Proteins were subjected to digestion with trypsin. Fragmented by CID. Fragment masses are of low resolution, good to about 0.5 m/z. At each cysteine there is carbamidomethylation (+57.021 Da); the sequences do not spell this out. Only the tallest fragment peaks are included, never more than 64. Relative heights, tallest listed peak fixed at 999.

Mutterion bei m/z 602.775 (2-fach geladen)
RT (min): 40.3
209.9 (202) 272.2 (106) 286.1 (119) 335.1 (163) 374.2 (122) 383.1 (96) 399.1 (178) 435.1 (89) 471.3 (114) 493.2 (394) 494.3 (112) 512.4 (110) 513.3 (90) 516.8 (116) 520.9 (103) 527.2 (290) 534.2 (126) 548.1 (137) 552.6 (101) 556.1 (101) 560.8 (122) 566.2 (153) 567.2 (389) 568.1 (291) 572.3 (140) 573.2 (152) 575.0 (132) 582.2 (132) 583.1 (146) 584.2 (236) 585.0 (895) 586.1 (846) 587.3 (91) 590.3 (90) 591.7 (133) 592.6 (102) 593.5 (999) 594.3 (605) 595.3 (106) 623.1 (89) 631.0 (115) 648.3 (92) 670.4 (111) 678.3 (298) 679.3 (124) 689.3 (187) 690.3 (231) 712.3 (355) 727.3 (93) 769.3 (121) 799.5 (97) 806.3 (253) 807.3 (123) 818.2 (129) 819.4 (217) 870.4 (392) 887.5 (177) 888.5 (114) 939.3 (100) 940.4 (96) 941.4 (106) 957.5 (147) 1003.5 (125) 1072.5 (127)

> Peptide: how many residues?
Number of residues: 12.

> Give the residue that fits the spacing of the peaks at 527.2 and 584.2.
Gap: 57.0 | Match: glycine (G) | Residue mass: 57.0

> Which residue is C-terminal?
Asparagine (N).

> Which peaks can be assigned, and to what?
335.1 y(3) +SDN, 493.2 y(5) +SA, 678.3 y(7) +GQ, 806.3 y(8) +Q, 286.1 b(3) +DGL, 399.1 b(4) +L, 527.2 b(5) +Q, 584.2 b(6) +G, 712.3 b(7) +Q, 799.5 b(8) +S, 870.4 b(9) +A, 957.5 b(10) +S, 1072.5 b(11) +D, 567.2 b(6)-17, 593.5 p-18^2, 494.3 y(5)+i, 679.3 y(7)+i, 807.3 y(8)+i

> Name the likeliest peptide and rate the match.
- DGLLQGQSASDN 0.99

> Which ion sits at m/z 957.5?
m/z 957.5 is b(10): the first 10 residues (DGLLQGQSAS), charge 1+.

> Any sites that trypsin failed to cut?
No missed sites.

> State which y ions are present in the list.
y3, y5, y7 and y8.